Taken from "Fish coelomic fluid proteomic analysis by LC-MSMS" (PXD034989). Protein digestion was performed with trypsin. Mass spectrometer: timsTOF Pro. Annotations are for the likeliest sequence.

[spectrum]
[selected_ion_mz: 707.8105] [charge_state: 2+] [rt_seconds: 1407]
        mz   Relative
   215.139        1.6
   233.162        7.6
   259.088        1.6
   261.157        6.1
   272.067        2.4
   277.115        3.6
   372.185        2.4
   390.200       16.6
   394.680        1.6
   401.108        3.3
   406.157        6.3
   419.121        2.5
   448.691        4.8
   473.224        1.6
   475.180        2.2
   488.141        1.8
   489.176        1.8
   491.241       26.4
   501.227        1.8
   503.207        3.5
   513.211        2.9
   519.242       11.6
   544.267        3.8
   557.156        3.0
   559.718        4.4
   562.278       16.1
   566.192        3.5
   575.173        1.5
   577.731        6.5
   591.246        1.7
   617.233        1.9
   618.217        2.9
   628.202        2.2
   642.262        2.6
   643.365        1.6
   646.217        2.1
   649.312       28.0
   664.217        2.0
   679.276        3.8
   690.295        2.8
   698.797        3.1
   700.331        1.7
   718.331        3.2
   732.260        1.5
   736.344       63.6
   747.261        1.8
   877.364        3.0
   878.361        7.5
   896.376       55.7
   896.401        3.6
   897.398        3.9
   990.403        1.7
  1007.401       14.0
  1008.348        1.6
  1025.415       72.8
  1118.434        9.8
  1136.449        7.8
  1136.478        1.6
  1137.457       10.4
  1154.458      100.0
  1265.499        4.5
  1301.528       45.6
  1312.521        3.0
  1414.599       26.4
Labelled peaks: 491.24 = y4 | 562.28 = y5 +A | 649.31 = y6 +S | 736.34 = y7 +S | 896.38 = y8 +C[+57.0215] | 448.69 = y8++ | 513.21 = y9++ +E | 1154.46 = y10 +E | 577.73 = y10++ | 1301.53 = y11 +F | 261.16 = b2 +LF | 390.20 = b3 +E | 519.24 = b4 +E | 679.28 = b5 +C[+57.0215] | 1025.42 = b9 | 544.27 = y5-H2O | 718.33 = y7-H2O | 878.36 = y8-H2O | 642.26 = y11-H2O++ | 372.19 = b3-H2O | 501.23 = b4-H2O | 1007.40 = b9-H2O | 1136.45 = b10-NH3 | 233.16 = a2 | 698.80 = parent-H2O++ | 1414.60 = parent | 277.12 = internal FE | 401.11 = internal EEC[+57.0215]-H2O | 406.16 = internal FEE | 419.12 = internal EEC[+57.0215] | 566.19 = internal FEEC[+57.0215] | 1137.46 = b10-NH3 M+1
Best match: LFEEC[+57.0215]SSATQDK (high, 99%)
Modifications: carbamidomethylation on C5; Formula: C58H91N15O24S; Theoretical neutral mass: 1413.6082 Da; Error: -1.2 ppm; Share of listed intensity explained: 87%; Backbone bonds with an ion: 9 of 11; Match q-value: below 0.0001; Measured neutral mass: 1413.606 Da; Stretches of unproven order: Q10-K12